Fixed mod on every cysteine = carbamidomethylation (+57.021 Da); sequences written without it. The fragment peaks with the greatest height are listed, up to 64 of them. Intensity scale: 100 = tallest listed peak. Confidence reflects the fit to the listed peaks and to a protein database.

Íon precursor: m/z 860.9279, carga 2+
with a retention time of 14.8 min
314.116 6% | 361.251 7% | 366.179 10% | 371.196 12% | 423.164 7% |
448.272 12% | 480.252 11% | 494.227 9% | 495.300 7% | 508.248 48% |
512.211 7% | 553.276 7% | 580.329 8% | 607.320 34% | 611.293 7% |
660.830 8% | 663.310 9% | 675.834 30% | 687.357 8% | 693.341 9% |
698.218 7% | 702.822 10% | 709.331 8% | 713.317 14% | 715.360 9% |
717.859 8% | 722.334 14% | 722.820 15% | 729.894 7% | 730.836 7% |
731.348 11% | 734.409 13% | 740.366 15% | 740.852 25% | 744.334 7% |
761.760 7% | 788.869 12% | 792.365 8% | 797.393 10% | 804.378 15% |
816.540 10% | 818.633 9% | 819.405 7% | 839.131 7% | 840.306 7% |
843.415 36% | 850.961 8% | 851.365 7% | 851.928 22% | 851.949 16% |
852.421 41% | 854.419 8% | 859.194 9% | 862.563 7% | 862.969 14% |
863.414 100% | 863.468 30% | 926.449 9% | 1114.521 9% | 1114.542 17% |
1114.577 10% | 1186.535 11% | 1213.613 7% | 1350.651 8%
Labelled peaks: 361.251: y3 +TIK | 448.272: y4 +S | 926.449: y8 | 1114.542: y10 +ST | 1213.613: y11 +V | 1350.651: y12 +H | 675.834: y12^2+ | 740.366: y13^2+ +E | 804.378: y14^2+ +Q | 371.196: b3 +IQE | 508.248: b4 +H | 607.320: b5 +V | 1186.535: b10 | 731.348: b13^2+ +SST | 722.334: b13-H2O^2+ | 722.820: b13-NH3^2+ | 480.252: a4 | 851.928: precursor-H2O^2+ | 852.421: precursor-NH3^2+ | 366.179: EHV internal
Leading candidate: IQEHVSTYNNSSTIK
Probability correct: 0.99
Lower-ranked matches: nothing close
Monoisotopic mass: 1719.8428 Da | Bond coverage: 10 of 14 | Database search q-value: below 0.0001 | Precursor neutral mass: 1719.841 Da

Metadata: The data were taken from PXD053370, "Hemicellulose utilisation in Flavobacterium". Sample origin: Flavobacterium sp. F52. Recorded for this sample: strain: DSM2064 (UW101); material: whole cells; medium: minimal A medium with glucose. The proteins were cleaved with trypsin. The mass spectrometer used for acquisition was Orbitrap Fusion.